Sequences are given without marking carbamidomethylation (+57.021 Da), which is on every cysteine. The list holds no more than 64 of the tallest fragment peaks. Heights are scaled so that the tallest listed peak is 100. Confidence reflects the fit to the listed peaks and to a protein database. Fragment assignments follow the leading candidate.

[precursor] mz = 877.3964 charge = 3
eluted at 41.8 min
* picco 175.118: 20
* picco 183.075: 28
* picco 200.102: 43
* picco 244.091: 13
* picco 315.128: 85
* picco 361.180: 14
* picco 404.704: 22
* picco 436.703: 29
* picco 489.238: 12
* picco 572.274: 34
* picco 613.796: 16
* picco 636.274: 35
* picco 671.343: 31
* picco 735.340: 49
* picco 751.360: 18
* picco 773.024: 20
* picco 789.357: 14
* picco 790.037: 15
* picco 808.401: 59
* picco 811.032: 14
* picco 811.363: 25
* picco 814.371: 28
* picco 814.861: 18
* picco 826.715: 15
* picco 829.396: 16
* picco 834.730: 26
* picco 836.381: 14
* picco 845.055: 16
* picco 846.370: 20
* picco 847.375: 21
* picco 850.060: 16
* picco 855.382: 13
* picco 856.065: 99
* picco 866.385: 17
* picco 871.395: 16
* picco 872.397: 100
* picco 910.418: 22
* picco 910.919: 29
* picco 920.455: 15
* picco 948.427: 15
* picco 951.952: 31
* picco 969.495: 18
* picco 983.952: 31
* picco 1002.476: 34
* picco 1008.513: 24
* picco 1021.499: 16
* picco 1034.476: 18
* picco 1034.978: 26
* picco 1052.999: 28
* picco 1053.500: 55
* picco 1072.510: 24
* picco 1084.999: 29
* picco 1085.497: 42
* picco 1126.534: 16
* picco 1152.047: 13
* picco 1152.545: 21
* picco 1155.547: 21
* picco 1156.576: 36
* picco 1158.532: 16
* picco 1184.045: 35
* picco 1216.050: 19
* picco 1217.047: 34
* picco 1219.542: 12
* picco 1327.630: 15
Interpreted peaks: 175.118: y1, 183.075: b2-NH3, 200.102: b2, 244.091: int QD, 315.128: b3, 361.180: y3, 404.704: y7-CH4SO++, 436.703: y7++, 489.238: y4, 572.274: y5-CH4SO, 636.274: y5, 671.343: y6-CH4SO, 735.340: y6, 808.401: y7-CH4SO, 811.032: y21+++, 811.363: b7, 814.371: y15-CH4SO++, 846.370: y15++, 856.065: prec-CH4SO+++, 871.395: prec-H2O+++, 872.397: y7, 910.418: y16++, 910.919: y16++ isotope, 948.427: b17++, 951.952: y17-CH4SO++, 983.952: y17++, 1002.476: y18-CH4SO++, 1008.513: y9-CH4SO, 1034.476: y18++, 1034.978: y18++ isotope, 1052.999: y19-CH4SO++, 1053.500: y19-CH4SO++ isotope, 1072.510: y9, 1084.999: y19++, 1085.497: y19++ isotope, 1126.534: y20-CH4SO++, 1155.547: y10-CH4SO, 1158.532: y20++, 1184.045: y21-CH4SO++, 1216.050: y21++, 1219.542: y10, 1327.630: y12-CH4SO
Leading candidate: AQDFTTFKDGQTAM(ox)SIHVM(ox)QGER - confident
Modified residues: oxidation on M14 and oxidation on M19
Theoretical neutral mass: 2629.1901 Da
Precursor error: -8.6 ppm
Bonds covered: 15 of 22
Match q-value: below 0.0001
Observed mass: 2629.167 Da
Order taken from the database: A1-Q2, D9-A13, S15-I16, G21-E22

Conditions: The proteins had been digested by trypsin. How were the spectra acquired? On Orbitrap Fusion Lumos, using HCD.